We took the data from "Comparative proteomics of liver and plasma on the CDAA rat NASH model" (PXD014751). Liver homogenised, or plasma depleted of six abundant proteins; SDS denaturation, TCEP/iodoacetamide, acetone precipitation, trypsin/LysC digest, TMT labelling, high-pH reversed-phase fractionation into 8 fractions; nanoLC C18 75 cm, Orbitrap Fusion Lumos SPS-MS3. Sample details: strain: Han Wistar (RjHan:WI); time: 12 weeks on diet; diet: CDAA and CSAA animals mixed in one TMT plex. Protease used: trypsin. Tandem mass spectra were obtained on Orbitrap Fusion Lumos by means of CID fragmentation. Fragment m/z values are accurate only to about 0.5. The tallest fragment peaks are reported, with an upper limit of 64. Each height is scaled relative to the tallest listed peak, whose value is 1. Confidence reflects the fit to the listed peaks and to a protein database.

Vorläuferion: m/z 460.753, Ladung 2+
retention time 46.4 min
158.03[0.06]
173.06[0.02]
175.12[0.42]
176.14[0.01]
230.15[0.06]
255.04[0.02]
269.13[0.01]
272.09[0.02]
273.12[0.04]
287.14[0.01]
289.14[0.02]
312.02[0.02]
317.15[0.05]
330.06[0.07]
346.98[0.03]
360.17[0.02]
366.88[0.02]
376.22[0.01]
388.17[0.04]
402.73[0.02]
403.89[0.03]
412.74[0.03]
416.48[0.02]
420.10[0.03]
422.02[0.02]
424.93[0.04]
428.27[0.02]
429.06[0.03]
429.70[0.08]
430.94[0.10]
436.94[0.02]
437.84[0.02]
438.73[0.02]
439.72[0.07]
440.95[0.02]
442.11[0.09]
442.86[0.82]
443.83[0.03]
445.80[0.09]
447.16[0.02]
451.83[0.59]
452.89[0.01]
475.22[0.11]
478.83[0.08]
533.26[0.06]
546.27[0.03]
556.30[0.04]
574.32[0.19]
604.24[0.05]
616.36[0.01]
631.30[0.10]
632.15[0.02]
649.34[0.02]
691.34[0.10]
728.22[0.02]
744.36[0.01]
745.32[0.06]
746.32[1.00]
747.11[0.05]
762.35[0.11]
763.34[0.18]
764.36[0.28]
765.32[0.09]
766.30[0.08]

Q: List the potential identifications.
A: (+229.16)-SASVGDR, confident

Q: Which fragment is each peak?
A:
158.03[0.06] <y1-NH3>
173.06[0.02] <none>
175.12[0.42] <y1>
176.14[0.01] <none>
230.15[0.06] <none>
255.04[0.02] <none>
269.13[0.01] <none>
272.09[0.02] <none>
273.12[0.04] <y2-NH3>
287.14[0.01] <none>
289.14[0.02] <none>
312.02[0.02] <none>
317.15[0.05] <b1>
330.06[0.07] <y3-NH3>
346.98[0.03] <y3>
360.17[0.02] <none>
366.88[0.02] <none>
376.22[0.01] <none>
388.17[0.04] <b2>
402.73[0.02] <none>
403.89[0.03] <none>
412.74[0.03] <none>
416.48[0.02] <none>
420.10[0.03] <none>
422.02[0.02] <none>
424.93[0.04] <none>
428.27[0.02] <none>
429.06[0.03] <none>
429.70[0.08] <none>
430.94[0.10] <none>
436.94[0.02] <none>
437.84[0.02] <none>
438.73[0.02] <none>
439.72[0.07] <none>
440.95[0.02] <none>
442.11[0.09] <none>
442.86[0.82] <none>
443.83[0.03] <none>
445.80[0.09] <none>
447.16[0.02] <none>
451.83[0.59] <precursor-H2O++>
452.89[0.01] <none>
475.22[0.11] <b3>
478.83[0.08] <none>
533.26[0.06] <y5>
546.27[0.03] <a4>
556.30[0.04] <b4-H2O>
574.32[0.19] <b4>
604.24[0.05] <y6>
616.36[0.01] <none>
631.30[0.10] <b5>
632.15[0.02] <b5 M+1>
649.34[0.02] <none>
691.34[0.10] <none>
728.22[0.02] <none>
744.36[0.01] <none>
745.32[0.06] <none>
746.32[1.00] <b6>
747.11[0.05] <none>
762.35[0.11] <none>
763.34[0.18] <none>
764.36[0.28] <none>
765.32[0.09] <none>
766.30[0.08] <none>